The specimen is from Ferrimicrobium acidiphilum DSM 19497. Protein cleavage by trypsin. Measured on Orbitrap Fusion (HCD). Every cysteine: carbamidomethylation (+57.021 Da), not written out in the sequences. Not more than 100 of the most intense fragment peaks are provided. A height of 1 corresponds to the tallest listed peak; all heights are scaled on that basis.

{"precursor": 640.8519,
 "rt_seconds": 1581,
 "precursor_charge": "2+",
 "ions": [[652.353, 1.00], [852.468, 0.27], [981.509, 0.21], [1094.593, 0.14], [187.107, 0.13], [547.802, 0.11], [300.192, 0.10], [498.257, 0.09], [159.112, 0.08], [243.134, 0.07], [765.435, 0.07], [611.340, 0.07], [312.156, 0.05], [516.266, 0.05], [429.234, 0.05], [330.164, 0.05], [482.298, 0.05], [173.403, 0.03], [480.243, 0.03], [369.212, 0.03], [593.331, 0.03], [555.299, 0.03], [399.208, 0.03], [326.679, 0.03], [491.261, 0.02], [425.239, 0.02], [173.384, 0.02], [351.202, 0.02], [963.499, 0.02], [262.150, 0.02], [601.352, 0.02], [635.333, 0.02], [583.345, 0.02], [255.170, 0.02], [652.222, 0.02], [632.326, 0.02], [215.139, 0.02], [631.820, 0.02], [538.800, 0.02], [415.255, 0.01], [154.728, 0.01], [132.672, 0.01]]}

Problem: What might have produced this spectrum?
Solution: SVLESIPGVHSR, probability 0.99

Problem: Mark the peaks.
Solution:
262.15  y2+
399.21  y3+
555.30  y5+
652.35  y6+
326.68  y6++
765.44  y7+
852.47  y8+
981.51  y9+
491.26  y9++
1094.59  y10+
547.80  y10++
187.11  b2+
300.19  b3+
429.23  b4+
516.27  b5+
963.50  y9-H2O+
538.80  y10-H2O++
498.26  b5-H2O+
611.34  b6-H2O+
159.11  a2+
215.14  internal-LE-CO
243.13  internal-LE
312.16  internal-LES-H2O
330.16  internal-LES